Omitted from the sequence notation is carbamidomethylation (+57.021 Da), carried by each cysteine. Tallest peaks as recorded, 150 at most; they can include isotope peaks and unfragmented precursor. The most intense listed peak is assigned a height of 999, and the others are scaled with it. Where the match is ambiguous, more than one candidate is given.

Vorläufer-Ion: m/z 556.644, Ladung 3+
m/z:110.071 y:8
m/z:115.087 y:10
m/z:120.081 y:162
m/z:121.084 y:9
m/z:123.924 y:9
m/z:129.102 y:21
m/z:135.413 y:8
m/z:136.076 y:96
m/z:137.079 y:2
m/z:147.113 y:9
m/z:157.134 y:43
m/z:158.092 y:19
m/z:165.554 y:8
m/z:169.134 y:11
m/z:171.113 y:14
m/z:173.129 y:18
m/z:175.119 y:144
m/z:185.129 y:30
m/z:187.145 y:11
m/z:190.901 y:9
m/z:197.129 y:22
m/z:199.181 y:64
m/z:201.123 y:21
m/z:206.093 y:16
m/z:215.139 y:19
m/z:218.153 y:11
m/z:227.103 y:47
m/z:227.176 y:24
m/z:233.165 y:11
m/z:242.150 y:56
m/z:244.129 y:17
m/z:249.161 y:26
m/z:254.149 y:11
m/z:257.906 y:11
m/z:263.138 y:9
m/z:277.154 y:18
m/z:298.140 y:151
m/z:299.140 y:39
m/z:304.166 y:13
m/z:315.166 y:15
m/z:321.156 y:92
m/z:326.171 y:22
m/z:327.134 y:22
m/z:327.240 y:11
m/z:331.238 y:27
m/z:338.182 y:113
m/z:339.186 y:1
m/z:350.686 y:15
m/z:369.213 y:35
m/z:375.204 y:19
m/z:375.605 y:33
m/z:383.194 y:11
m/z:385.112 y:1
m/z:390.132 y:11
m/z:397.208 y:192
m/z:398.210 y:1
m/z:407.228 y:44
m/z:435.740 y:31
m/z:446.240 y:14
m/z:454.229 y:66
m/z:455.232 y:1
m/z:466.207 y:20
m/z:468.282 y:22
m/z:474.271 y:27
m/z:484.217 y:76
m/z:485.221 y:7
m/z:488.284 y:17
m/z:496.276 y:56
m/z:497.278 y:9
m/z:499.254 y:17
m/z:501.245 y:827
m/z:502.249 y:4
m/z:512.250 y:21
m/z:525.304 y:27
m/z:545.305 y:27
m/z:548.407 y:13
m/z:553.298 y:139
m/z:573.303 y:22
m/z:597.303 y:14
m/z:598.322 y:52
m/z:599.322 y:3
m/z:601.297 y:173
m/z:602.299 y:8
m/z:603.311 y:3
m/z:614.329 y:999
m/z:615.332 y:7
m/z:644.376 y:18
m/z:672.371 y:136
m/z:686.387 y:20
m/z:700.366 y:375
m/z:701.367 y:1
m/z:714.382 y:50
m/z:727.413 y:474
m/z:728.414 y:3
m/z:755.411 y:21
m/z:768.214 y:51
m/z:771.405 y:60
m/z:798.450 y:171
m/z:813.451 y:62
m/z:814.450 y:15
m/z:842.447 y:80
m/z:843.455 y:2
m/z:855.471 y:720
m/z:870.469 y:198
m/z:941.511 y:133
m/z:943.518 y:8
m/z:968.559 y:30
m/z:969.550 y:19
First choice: VPEAVGFLGALIYYR (probable)
Modified residues: none
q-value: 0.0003
Neutral mass: 1666.910 Da
Residues the ladder does not order: V1-P2
Assignments: y1 +R (175.119), y2 +Y (338.182), y3 +Y (501.245), y4 +I (614.329), y5 +L (727.413), y6 +A (798.450), y7 +G (855.471), y8 +L (968.559), b2 +VP (197.129), b3 +E (326.171), b4 +A (397.208), b5 +V (496.276), b6 +G (553.298), b7 +F (700.366), b8 +L (813.451), b9 +G (870.469), b10 +A (941.511), y1-NH3 (158.092), y2-NH3 (321.156), y3-NH3 (484.217), y4-NH3 (597.303), a2 (169.134), a4 (369.213), a5 (468.282), a6 (525.304), a7 (672.371), int. AL-CO (157.134), int. AV (171.113), int. AL (185.129), int. LI-CO (199.181), int. PE (227.103), int. LI (227.176), int. LGA (242.150), int. IY-CO (249.161), int. IY (277.154), int. PEA (298.140), int. YY-CO (299.140), int. VGF (304.166), int. YY (327.134), int. AVGF (375.204), int. PEAVG (454.229), int. PEAVGF (601.297), F immonium (120.081), Y immonium (136.076), F immonium isotope (121.084), Y immonium isotope (137.079), y2 isotope (339.186), b4 isotope (398.210), int. PEAVG isotope (455.232), y3-NH3 isotope (485.221), b5 isotope (497.278), y3 isotope (502.249), int. PEAVGF isotope (602.299), y4 isotope (615.332), b7 isotope (701.367), y5 isotope (728.414), b8 isotope (814.450)

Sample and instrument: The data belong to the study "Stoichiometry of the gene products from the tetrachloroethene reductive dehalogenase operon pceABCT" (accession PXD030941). For digestion, trypsin was used. Recorded on Orbitrap Exploris 480.